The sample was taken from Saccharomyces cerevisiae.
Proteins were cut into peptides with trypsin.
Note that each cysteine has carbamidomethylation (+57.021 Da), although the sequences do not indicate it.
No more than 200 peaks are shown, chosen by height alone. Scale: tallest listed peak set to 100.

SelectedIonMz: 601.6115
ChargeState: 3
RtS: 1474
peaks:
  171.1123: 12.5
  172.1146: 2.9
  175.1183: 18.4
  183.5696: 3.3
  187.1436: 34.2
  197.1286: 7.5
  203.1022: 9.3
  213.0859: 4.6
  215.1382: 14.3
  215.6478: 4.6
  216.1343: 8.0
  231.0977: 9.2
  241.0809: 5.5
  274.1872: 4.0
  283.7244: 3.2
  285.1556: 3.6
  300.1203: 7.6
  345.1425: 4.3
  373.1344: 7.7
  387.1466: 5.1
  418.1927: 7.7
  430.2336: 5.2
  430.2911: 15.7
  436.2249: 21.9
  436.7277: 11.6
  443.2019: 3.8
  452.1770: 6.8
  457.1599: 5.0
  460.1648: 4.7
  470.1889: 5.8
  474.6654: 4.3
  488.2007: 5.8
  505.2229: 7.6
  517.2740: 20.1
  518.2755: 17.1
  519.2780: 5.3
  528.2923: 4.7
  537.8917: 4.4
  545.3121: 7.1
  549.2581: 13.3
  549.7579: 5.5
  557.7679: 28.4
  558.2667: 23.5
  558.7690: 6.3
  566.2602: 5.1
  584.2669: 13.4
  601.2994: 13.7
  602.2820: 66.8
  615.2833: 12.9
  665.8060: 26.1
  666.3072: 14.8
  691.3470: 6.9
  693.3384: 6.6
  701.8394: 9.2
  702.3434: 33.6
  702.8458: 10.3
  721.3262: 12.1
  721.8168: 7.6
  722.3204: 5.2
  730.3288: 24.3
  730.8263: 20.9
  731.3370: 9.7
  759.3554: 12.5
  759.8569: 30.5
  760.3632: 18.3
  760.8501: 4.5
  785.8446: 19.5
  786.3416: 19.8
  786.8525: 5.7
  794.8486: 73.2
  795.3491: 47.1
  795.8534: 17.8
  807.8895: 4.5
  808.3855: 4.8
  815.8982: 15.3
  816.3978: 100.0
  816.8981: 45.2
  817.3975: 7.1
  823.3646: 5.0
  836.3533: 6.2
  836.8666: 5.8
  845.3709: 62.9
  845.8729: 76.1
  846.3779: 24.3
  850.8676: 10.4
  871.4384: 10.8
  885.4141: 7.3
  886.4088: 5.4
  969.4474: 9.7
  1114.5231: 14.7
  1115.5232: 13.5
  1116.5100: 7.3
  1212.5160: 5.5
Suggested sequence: ITEETDQDYYDVRR (prob. 0.99)
Molecular formula: C76H115N21O30
Precursor mass error: +0.4 ppm
Bonds covered: 10 of 13
From protein: U3 small nucleolar RNA-associated protein 10 (UTP10, P42945)
Observed mass: 1801.813 Da
Matched peaks: y1 at 175.1183 | a2 at 187.1436 | b2-H2O at 197.1286 | int TE-CO at 203.1022 | int TE-H2O at 213.0859 | b2 at 215.1382 | y3(2+) at 215.6478 | int TE at 231.0977 | int TDQ at 345.1425 | y3 at 430.2911 | y6(2+) at 436.2249 | y6(2+)+i at 436.7277 | int TDQD at 460.1648 | y4-NH3 at 528.2923 | y4 at 545.3121 | y8-NH3(2+) at 549.2581 | y8-NH3(2+)+i at 549.7579 | y8(2+) at 557.7679 | y8(2+)+i at 558.2667 | y8(2+)+2i at 558.7690 | y9(2+) at 615.2833 | y10(2+) at 665.8060 | y10(2+)+i at 666.3072 | y5-NH3 at 691.3470 | y11-H2O(2+) at 721.3262 | y11-NH3(2+) at 721.8168 | y11-NH3(2+)+i at 722.3204 | y11(2+) at 730.3288 | y11(2+)+i at 730.8263 | y12-H2O(2+) at 785.8446 | y12-H2O(2+)+i at 786.3416 | y12(2+) at 794.8486 | y12(2+)+i at 795.3491 | y12(2+)+2i at 795.8534 | y13-H2O(2+) at 836.3533 | y13-NH3(2+) at 836.8666 | y13(2+) at 845.3709 | y13(2+)+i at 845.8729 | y13(2+)+2i at 846.3779 | y6 at 871.4384 | y7-NH3 at 969.4474 | y8 at 1114.5231 | y8+i at 1115.5232 | y9-NH3 at 1212.5160